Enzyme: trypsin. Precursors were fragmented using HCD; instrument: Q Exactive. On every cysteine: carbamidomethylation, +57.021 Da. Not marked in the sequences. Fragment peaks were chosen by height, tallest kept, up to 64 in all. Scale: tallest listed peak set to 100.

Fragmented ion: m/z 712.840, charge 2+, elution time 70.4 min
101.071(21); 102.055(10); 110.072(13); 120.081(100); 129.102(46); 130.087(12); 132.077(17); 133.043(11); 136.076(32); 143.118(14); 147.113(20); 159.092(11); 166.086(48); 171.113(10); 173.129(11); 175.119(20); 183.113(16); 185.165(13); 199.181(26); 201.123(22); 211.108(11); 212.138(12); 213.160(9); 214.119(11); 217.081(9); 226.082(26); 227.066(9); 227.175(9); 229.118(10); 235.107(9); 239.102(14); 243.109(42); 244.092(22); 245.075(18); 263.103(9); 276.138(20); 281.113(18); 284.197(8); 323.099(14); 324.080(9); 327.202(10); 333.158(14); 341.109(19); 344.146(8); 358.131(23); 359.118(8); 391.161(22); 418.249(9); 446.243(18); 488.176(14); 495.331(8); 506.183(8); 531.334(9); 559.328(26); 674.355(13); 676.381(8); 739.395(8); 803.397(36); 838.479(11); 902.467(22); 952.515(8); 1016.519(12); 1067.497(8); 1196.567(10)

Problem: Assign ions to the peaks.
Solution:
m/z 166.086: y1
m/z 281.113: y2
m/z 276.138: b2
m/z 333.158: b3
m/z 446.243: b4
m/z 559.328: b5
m/z 674.355: b6
m/z 803.397: b7
m/z 902.467: b8
m/z 263.103: y2-H2O
m/z 391.161: y3-H2O
m/z 506.183: y4-NH3
m/z 212.138: b2-CH4SO
m/z 495.331: b5-CH4SO
m/z 739.395: b7-CH4SO
m/z 952.515: b9-CH4SO
m/z 418.249: a4
m/z 531.334: a5
m/z 284.197: int(GLI)
m/z 344.146: int(DEV)
m/z 101.071: imm Q
m/z 102.055: imm E
m/z 120.081: imm F

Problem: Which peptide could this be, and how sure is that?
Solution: M[Oxidation]KGLIDEVNQDF
Assignment confidence: 99%

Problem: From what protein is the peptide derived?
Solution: Fibrinogen alpha chain (FGA, P02671, Homo sapiens), residues 70 to 81.